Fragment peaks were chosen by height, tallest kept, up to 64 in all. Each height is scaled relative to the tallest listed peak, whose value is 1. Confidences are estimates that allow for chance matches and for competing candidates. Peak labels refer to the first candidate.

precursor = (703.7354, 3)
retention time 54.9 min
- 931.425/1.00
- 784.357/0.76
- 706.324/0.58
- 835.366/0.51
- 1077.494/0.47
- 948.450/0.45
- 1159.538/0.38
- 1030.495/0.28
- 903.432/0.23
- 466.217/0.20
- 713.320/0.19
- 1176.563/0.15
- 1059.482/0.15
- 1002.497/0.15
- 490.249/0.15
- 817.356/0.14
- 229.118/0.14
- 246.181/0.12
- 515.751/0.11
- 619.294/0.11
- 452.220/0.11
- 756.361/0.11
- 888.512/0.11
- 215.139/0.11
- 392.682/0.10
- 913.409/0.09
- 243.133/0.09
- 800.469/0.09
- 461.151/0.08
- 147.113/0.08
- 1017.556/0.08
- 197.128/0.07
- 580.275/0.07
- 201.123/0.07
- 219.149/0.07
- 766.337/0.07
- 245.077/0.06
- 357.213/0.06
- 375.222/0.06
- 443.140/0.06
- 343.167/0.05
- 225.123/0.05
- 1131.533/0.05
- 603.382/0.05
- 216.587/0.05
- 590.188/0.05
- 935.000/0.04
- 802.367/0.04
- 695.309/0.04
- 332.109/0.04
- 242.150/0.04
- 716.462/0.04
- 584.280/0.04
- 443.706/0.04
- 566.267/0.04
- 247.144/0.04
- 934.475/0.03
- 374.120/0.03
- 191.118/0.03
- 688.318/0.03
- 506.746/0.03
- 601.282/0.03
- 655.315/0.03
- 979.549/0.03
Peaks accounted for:
147.113 → y1
603.382 → y6
716.462 → y7
888.512 → y9
979.549 → b10
1017.556 → y10
Assignment: LKGPQITGPSLEGDLGLKGTK (confidence 90%)
PTMs: none
Elemental formula: C93H161N25O30
Monoisotopic mass: 2108.1841 Da
Precursor error: +0.1 ppm
Bond coverage: 6 of 20
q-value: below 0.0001
Protein: AHNAK nucleoprotein (Ahnak, E9Q616)
Residues: 376-396
Observed mass: 2108.184 Da
Stretches of unproven order: L1-S10, G13-D14, G16-T20

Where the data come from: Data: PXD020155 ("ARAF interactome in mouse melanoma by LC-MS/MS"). Species of origin: Mus musculus. Experimental condition: strain: NRAS-mutated mouse melanoma cells; material: cultured melanoma cells; medium: HAM F-12 with 10% fetal bovine serum; extract: anti-ARAF immunoprecipitation, on-bead tryptic digest. Proteolysis was carried out with trypsin. Note that the data were acquired on Q Exactive HF-X with HCD fragmentation.